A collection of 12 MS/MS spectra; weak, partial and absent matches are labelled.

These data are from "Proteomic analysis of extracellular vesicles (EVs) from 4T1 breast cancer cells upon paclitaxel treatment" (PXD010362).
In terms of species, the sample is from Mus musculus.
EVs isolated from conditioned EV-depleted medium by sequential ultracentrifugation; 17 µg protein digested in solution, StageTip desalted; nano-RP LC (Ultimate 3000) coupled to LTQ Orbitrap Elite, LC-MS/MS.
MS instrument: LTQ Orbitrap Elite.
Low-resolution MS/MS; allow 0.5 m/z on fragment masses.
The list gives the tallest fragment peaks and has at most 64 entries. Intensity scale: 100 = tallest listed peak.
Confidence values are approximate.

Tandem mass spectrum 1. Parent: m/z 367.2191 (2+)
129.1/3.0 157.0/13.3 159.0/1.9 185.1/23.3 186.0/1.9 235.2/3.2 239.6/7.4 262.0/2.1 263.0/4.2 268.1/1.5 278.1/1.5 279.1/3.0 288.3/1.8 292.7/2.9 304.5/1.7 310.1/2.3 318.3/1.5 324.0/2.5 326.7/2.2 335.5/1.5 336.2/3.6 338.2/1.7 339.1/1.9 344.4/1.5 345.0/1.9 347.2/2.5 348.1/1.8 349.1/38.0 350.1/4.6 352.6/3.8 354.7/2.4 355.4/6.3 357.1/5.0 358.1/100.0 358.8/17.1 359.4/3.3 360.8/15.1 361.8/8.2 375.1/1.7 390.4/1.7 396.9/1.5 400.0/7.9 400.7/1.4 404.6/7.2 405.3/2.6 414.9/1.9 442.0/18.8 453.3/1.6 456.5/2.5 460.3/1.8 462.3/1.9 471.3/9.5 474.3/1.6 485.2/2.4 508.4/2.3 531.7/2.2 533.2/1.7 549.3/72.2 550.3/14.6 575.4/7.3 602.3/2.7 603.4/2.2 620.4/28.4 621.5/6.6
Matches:
- IASAIMK - tentative, 60%
Explained peaks:
- 129.1: y1-H2O
- 157.0: a2
- 185.1: b2
- 358.1: prec-H2O++
- 456.5: b5
- 549.3: y5
- 550.3: y5 isotope
- 602.3: y6-H2O
- 620.4: y6
- 621.5: y6 isotope

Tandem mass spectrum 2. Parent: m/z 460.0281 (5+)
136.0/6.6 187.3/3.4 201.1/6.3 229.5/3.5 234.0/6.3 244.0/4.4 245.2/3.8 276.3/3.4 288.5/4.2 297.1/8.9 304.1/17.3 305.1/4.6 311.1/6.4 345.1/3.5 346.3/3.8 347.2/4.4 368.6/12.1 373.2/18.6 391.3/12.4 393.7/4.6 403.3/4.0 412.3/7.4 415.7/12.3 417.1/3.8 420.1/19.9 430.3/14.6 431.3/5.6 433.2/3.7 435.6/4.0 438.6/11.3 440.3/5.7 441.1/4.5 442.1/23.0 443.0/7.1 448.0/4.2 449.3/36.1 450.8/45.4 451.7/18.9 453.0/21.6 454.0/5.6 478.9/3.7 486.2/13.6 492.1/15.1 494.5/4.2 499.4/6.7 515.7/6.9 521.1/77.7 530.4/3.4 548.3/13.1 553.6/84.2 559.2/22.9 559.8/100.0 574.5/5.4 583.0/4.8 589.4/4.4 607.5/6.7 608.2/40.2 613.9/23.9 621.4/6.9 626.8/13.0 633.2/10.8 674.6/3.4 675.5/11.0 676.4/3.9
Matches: not identified

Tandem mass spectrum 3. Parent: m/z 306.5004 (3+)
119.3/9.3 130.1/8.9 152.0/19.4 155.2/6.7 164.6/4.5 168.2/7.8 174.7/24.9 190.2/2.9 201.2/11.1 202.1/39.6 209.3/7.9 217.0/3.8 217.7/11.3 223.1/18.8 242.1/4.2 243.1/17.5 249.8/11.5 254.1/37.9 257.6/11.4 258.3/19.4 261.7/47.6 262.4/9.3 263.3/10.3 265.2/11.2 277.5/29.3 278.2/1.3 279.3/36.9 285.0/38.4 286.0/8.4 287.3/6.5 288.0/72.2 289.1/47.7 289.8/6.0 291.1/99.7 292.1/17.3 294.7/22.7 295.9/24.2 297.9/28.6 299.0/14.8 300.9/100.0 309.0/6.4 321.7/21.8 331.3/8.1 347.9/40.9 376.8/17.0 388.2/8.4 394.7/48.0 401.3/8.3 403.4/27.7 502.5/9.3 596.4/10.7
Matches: unassigned

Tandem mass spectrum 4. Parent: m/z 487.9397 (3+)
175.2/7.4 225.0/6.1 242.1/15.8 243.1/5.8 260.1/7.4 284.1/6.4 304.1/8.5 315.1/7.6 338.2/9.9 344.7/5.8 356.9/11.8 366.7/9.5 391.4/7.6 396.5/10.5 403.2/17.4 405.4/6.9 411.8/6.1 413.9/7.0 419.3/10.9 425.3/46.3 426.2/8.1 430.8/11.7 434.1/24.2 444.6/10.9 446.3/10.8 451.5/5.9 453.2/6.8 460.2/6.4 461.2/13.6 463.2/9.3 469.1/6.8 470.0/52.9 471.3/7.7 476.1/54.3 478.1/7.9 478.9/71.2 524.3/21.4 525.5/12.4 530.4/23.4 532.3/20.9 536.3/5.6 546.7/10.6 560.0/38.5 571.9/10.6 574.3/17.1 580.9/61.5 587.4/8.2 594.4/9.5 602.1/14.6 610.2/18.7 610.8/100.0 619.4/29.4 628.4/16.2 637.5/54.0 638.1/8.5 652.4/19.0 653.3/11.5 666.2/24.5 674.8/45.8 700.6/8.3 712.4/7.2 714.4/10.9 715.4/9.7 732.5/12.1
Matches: unidentified

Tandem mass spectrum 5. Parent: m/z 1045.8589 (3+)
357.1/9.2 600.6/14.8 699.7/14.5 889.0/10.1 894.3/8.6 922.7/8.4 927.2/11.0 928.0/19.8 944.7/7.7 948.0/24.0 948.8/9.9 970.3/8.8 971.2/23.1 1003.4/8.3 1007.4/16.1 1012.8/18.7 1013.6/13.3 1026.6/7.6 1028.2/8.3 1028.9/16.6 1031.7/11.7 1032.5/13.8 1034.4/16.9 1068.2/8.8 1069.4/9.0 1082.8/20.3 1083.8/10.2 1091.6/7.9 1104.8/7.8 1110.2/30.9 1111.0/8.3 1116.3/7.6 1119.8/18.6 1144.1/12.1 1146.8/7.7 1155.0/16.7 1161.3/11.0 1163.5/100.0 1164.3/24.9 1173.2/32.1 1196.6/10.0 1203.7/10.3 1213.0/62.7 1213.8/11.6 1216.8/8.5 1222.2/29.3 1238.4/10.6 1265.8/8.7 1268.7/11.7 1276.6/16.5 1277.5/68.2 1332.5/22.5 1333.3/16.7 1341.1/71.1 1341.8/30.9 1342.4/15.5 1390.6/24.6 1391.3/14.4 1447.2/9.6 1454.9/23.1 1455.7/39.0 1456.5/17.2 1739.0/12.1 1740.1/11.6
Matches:
- VQEVQQVSTNKRPLWFIC(cam)SGMGTQWR - firm, 99%
Mods: carbamidomethylation on C18
Explained intensity: 39%
Order not shown by the fragments: V1-Q2, N10-K11, P13-W15, I17-R26
Explained peaks:
- 357.1: b3
- 699.7: b12++
- 894.3: y22+++
- 927.2: y23+++
- 948.0: y15++
- 971.2: b16++
- 1069.4: y17++
- 1119.8: y18++
- 1163.5: y19++
- 1203.7: y20-H2O++
- 1213.0: y20++
- 1276.6: y21++
- 1341.1: y22++
- 1342.4: y11
- 1390.6: y23++
- 1454.9: y24++
- 1739.0: y14
- 1740.1: y14 isotope

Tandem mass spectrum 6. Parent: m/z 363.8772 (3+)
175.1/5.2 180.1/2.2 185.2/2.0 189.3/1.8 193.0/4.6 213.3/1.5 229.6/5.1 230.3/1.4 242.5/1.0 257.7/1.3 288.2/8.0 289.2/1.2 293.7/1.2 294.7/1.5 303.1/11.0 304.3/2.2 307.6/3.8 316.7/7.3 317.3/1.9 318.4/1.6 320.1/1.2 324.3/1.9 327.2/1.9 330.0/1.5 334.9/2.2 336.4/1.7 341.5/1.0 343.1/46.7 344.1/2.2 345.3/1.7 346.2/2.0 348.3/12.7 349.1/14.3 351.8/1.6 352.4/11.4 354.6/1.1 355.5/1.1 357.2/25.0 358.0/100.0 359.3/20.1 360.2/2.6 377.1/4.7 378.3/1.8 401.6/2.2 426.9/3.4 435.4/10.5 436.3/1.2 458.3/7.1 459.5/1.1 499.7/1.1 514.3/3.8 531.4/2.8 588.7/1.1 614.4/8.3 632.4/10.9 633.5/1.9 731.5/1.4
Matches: no confident match

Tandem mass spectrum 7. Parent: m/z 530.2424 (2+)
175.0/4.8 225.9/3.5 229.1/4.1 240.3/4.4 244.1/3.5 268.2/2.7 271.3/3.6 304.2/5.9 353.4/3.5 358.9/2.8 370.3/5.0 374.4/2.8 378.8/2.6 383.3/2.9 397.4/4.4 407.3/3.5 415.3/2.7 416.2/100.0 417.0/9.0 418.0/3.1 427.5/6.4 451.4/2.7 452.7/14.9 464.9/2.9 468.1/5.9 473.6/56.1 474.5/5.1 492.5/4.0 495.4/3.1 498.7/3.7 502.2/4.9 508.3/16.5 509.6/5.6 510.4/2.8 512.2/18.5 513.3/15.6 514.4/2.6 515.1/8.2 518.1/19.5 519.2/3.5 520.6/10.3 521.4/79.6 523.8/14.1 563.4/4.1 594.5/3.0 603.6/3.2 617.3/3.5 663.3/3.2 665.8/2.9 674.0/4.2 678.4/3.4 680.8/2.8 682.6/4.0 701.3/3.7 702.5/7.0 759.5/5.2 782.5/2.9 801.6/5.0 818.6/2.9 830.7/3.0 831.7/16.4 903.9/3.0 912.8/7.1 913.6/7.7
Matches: not identified

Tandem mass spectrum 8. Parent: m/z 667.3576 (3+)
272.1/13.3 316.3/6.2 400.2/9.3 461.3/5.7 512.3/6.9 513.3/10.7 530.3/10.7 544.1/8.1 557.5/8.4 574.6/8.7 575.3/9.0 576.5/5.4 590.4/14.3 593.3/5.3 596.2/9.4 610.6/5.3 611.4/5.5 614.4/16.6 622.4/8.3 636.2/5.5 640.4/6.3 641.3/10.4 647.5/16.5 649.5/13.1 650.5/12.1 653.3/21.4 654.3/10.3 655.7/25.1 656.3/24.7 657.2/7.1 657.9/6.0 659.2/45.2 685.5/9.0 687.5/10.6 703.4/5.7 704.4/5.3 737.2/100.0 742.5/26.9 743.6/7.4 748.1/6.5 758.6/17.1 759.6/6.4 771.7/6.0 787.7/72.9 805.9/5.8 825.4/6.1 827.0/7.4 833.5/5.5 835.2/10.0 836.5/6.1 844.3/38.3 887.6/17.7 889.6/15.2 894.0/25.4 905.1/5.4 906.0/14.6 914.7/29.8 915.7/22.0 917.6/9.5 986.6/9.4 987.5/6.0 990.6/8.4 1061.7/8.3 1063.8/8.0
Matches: unassigned

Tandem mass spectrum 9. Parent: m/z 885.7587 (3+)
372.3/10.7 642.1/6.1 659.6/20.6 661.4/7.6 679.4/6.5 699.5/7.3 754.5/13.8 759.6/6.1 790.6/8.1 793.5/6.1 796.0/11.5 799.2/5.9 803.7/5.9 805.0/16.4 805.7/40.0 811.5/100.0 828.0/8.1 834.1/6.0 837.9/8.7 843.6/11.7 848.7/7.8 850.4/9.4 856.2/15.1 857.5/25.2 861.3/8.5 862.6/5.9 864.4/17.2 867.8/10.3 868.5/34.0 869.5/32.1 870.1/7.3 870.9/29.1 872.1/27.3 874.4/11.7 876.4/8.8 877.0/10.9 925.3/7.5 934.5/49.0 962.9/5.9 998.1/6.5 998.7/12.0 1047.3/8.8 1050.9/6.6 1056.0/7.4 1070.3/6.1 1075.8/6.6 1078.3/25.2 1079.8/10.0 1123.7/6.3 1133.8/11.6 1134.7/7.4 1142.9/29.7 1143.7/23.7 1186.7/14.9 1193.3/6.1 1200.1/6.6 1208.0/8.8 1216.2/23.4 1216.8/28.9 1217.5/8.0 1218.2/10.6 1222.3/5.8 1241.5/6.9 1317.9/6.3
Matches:
- SHFEC(cam)EKETPQSLAFTRGEVFR - firm, 99%
Mods: carbamidomethylation on C5
Explained intensity: 33%
Order not shown by the fragments: S1-H2, E6-E8, P10-Q11, S12-F15, T16-F21
Explained peaks:
- 372.3: b3
- 642.1: y11++
- 661.4: b5
- 754.5: y13++
- 796.0: y14-H2O++
- 805.0: y14++
- 811.5: y20+++
- 828.0: b21+++
- 864.4: y7
- 998.1: y17++
- 1047.3: b8
- 1078.3: y18++
- 1133.8: y19-H2O++
- 1142.9: y19++
- 1216.2: y20++
- 1217.5: a10

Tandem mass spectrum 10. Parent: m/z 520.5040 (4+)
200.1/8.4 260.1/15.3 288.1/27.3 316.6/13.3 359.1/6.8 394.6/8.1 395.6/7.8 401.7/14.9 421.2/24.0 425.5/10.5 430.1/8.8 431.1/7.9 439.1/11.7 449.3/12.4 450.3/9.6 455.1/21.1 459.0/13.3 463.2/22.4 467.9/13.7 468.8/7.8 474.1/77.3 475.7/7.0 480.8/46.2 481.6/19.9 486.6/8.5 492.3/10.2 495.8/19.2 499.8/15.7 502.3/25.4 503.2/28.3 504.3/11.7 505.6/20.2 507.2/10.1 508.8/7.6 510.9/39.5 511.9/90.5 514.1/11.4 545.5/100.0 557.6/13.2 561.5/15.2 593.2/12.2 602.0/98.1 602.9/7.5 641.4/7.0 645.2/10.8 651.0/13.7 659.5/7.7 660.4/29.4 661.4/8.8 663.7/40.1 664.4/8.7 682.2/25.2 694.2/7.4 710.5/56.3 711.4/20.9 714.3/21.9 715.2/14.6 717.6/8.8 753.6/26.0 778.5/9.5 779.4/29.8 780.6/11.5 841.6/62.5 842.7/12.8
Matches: no confident match

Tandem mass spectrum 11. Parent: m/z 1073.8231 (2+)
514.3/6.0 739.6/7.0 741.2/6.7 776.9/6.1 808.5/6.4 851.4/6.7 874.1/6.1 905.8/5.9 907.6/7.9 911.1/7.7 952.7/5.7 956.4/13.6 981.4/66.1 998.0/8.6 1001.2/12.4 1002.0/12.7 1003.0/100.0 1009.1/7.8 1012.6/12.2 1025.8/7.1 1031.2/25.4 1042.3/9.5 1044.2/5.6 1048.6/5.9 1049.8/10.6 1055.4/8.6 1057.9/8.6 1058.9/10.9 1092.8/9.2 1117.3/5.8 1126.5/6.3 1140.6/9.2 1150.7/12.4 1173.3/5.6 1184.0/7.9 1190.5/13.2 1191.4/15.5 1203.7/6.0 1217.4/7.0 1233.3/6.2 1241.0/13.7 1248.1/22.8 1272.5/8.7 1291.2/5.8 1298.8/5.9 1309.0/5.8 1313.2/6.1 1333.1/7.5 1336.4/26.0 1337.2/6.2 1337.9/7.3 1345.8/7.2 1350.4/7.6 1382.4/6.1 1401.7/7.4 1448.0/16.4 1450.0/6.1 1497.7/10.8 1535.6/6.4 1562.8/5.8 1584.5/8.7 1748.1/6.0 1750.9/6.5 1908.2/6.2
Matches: not identified

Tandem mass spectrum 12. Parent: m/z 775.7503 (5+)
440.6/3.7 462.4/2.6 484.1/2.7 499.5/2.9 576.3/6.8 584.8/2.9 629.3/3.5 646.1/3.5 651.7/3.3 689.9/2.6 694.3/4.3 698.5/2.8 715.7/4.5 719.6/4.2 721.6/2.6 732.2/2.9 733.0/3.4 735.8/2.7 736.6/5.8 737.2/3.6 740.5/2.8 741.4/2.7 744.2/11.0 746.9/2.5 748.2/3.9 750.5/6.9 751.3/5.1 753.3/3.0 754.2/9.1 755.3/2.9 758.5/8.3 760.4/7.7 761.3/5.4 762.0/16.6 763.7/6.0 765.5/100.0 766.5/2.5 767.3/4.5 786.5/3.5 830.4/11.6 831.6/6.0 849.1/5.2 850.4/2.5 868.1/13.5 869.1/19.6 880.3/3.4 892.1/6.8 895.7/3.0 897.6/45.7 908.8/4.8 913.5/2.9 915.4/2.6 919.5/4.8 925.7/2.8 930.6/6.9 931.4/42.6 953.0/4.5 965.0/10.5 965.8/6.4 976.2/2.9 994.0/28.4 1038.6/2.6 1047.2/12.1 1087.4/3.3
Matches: not identified